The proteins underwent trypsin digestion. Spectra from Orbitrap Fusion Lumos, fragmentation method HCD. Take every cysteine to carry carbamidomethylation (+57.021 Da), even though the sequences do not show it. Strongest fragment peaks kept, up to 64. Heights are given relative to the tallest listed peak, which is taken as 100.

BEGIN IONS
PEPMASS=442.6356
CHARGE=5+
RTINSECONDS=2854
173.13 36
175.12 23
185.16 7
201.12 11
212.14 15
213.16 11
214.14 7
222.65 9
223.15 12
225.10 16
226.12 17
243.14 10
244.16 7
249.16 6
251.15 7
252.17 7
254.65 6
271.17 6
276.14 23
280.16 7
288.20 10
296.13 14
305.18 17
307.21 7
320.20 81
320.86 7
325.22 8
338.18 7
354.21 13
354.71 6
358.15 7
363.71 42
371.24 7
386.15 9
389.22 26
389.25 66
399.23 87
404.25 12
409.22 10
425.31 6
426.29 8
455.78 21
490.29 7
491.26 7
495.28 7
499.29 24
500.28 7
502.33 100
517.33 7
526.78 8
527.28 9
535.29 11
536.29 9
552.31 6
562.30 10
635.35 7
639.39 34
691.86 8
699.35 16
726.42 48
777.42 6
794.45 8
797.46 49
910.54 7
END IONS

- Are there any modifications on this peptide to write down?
  Yes. What should be reported: oxidation on M1.

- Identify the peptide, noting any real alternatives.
  M[Oxidation]KLFYKPGACSLASHITLR
Reliability: confident, 99%

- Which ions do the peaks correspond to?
  175.12 → y1
288.20 → y2
389.25 → y3
502.33 → y4
639.39 → y5
320.20 → y5²⁺
726.42 → y6
363.71 → y6²⁺
797.46 → y7
399.23 → y7²⁺
910.54 → y8
455.78 → y8²⁺
499.29 → y9²⁺
691.86 → y13²⁺
276.14 → b2
389.22 → b3
536.29 → b4
699.35 → b5
491.26 → b8²⁺
526.78 → b9²⁺
271.17 → y2-NH3
371.24 → y3-H2O
354.71 → y6-H2O²⁺
490.29 → y9-H2O²⁺
212.14 → b2-CH4SO
325.22 → b3-CH4SO
635.35 → b5-CH4SO
173.13 → int. SL-CO
201.12 → int. SL
223.15 → int. HI-CO
225.10 → int. SH
226.12 → int. PGA
251.15 → int. HI
296.13 → int. ASH
338.18 → int. SHI
354.21 → int. KPGA
386.15 → int. PGAC
409.22 → int. LASH
552.31 → int. KLFY
527.28 → b9²⁺ 13C

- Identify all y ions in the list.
  y1, y2, y3, y4, y5, y6, y7, y8, y9 and y13.